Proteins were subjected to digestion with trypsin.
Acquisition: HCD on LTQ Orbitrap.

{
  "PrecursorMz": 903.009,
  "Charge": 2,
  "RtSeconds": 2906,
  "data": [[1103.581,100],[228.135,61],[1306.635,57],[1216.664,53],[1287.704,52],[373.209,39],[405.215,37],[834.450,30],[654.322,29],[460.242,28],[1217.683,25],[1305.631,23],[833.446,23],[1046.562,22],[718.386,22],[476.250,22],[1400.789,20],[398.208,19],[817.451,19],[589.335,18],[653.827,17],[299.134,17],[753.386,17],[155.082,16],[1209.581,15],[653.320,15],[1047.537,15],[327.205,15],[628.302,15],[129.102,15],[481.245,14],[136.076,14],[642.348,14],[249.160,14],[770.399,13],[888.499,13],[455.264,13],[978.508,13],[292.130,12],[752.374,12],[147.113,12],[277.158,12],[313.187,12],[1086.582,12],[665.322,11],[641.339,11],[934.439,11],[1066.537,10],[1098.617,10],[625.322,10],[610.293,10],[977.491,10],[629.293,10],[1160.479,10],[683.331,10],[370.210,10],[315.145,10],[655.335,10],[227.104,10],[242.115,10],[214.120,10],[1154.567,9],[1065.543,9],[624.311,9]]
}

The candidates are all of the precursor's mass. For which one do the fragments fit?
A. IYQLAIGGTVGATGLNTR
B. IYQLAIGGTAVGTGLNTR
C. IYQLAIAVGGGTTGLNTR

Option B: IYQLAIGGTAVGTGLNTR.

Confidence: probable, 90%
Ions assigned: 136.076 [immonium Y] | 228.135 [int IGG] | 249.160 [a2] | 277.158 [b2] | 313.187 [int QLA] | 405.215 [b3] | 476.250 [int YQLA] | 589.335 [b5] | 718.386 [y7] | 817.451 [y8] | 888.499 [y9] | 1046.562 [y11] | 1103.581 [y12] | 1216.664 [y13] | 1287.704 [y14] | 1400.789 [y15]